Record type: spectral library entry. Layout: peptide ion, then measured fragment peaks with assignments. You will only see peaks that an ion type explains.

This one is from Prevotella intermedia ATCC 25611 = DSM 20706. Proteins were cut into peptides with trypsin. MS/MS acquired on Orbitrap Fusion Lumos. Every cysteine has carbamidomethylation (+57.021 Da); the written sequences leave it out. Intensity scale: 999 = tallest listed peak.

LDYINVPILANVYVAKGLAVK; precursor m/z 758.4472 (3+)
129.102 178 y1-H2O
136.075 909 Y immonium
183.149 287 int. PI-CO
186.123 161 int. KG
201.123 89 a2
211.144 370 int. PI
214.118 163 int. NV
228.134 142 int. IN
229.118 253 b2
317.217 79 y3
324.227 224 int. PIL
391.196 201 int. YIN
392.181 505 b3
395.265 112 int. PILA
487.323 86 y5
509.307 105 int. PILAN
608.377 211 int. PILANV
615.415 78 y6
673.412 165 y13 2+
686.455 141 y7
718.378 127 b6
769.968 89 y15-NH3 2+
778.481 999 y15 2+
785.524 184 y8
828.016 155 y16 2+
948.585 470 y9
1047.651 112 y10
1161.695 289 y11
1232.731 380 y12
1345.817 270 y13
1555.952 265 y15
Assignment confidence: confident